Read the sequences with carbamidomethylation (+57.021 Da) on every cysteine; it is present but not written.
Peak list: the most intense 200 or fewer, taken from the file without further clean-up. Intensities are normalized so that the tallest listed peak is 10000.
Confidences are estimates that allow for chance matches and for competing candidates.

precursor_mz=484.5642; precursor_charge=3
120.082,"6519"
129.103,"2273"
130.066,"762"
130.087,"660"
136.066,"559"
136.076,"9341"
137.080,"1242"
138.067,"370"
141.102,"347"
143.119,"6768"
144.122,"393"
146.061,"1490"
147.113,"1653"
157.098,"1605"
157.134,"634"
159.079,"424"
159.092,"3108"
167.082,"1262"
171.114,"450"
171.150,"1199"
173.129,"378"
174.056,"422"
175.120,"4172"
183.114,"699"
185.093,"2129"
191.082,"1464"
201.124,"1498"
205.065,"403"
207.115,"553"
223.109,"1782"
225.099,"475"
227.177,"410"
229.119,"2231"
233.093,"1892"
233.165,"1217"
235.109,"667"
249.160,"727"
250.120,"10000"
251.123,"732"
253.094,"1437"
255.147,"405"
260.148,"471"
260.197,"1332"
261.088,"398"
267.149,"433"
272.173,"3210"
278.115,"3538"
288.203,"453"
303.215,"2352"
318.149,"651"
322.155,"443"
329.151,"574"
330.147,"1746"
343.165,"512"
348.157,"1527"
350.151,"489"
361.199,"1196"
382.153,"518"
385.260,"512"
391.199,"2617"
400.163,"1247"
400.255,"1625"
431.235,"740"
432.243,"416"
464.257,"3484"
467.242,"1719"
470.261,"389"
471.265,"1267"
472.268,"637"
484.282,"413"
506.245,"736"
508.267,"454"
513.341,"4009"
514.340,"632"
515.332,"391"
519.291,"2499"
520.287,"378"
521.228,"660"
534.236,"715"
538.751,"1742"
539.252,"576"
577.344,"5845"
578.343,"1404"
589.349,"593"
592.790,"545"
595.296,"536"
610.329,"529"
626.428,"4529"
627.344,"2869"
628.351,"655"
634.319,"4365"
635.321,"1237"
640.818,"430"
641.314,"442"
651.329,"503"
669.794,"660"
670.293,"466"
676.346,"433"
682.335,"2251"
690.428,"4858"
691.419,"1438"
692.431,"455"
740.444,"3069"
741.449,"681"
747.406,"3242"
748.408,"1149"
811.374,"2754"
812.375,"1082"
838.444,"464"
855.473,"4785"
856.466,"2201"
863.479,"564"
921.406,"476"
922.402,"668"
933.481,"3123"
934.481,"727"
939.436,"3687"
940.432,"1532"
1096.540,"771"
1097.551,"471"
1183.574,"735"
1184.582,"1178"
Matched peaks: y1 at 175.120 | y2 at 361.199 | y3 at 508.267 | y4 at 595.296 | y5 at 682.335 | y6 at 811.374 | y7 at 939.436 | y8^2 at 538.751 | y10^2 at 669.794 | b5 at 641.314 | y7-NH3 at 922.402 | a2 at 233.165 | imm. F at 120.082 | imm. W at 159.092 | y8^2 13C at 539.252 | y10^2 13C at 670.293 | y6 13C at 812.375 | y7 13C at 940.432
Possible sequences:
  IFDHQESSFWR: 99%
Calculated mass: 1450.6630 Da
Cleavages seen: 9 of 10
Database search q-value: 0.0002
Precursor neutral mass: 1450.671 Da

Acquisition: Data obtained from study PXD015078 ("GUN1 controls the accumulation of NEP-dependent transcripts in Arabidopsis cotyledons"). Origin (species): Arabidopsis thaliana. Experimental condition: strain: Col-0; genotype: wild type; material: seedlings (cotyledons); treatment: lincomycin; time: 6 days after sowing; extract: soluble protein fraction. Proteins were subjected to digestion with trypsin. Instrument of acquisition: Q Exactive.